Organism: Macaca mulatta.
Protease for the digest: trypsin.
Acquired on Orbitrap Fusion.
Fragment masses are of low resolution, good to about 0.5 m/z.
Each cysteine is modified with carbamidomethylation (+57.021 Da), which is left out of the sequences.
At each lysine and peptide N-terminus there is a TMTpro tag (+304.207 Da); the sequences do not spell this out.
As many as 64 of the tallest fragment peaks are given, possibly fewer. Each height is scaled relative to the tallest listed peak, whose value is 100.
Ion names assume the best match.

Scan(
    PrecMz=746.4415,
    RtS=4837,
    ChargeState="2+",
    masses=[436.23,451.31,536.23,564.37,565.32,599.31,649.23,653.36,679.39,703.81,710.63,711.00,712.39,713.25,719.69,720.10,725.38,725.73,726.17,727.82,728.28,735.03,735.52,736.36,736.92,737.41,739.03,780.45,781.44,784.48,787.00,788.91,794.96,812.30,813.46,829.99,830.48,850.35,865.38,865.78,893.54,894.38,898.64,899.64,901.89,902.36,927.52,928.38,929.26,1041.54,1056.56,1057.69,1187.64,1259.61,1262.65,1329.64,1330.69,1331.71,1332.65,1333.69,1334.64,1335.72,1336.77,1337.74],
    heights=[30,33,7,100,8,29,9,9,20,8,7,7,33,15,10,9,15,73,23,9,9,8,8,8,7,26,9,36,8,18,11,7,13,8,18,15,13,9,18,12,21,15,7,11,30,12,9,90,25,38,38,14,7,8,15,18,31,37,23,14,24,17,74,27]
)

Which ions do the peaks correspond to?
  564.37 y2
  928.38 b5
  1056.56 y6
  1041.54 b6
  780.45 y4
  451.31 y1
  712.39 b3
  436.23 b1
  599.31 b2
  737.41 p-H2O^2
  929.26 b5+i
  893.54 y5
  713.25 b3+i
  894.38 y5+i
  1057.69 y6+i
  565.32 y2+i

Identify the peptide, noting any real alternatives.
MYISELK
How sure: probable, 95%
Other possibilities: none in contention